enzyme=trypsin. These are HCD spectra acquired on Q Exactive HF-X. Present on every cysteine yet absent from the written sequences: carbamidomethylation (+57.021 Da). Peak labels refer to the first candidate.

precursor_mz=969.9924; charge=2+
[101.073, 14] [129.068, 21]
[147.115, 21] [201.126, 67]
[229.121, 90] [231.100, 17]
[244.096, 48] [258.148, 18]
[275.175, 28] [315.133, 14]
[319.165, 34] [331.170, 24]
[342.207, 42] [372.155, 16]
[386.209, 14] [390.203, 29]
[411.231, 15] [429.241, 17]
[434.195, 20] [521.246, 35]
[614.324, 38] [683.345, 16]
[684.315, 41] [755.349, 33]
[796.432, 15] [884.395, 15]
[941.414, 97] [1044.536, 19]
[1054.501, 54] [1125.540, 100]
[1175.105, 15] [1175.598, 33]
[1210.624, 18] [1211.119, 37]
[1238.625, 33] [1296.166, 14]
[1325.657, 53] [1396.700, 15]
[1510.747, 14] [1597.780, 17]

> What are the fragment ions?
mz,ion
147.115,y1
275.175,y2
390.203,y3
521.246,y4
684.315,y5
755.349,y6
884.395,y7
941.414,y8
1054.501,y9
1125.540,y10
1238.625,y11
1325.657,y12
1396.700,y13
1510.747,y14
1597.780,y15
229.121,b2
342.207,b3
429.241,b4
614.324,b6
258.148,y2-17
411.231,b4-18
683.345,b7-18
796.432,b8-18
201.126,a2
244.096,internal-DQ
386.209,internal-LSNA
101.073,Q immonium

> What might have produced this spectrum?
{"DILSNASIALGEAYMDQK": "99%"}